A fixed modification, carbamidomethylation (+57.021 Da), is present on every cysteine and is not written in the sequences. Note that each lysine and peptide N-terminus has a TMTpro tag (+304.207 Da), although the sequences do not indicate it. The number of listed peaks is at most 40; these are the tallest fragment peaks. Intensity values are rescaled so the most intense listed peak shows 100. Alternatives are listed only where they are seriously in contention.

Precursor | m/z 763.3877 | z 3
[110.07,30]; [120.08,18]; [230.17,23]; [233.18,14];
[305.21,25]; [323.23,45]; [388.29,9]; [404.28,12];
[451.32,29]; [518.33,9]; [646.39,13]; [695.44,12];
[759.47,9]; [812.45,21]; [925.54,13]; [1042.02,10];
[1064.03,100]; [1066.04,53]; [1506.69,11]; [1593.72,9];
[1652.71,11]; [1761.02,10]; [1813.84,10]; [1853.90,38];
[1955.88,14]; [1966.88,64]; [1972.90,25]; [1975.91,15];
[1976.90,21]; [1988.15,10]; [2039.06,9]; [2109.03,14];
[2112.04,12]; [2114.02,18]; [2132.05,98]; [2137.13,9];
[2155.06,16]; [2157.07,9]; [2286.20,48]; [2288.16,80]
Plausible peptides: no peptide assigned
Measured neutral mass: 2287.141 Da

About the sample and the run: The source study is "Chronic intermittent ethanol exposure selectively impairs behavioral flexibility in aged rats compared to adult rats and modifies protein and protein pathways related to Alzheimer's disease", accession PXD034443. The sample under study is from Rattus norvegicus. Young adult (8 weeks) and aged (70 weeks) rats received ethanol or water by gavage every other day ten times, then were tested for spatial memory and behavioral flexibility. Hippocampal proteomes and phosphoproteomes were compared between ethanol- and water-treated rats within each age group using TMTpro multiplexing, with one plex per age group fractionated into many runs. Experimental condition: material: hippocampus; time: aged (70 weeks old at start); tmt mix: ethanol gavage and water gavage rats; fraction: 7. The protease used was trypsin. The instrument in this experiment was Q Exactive HF.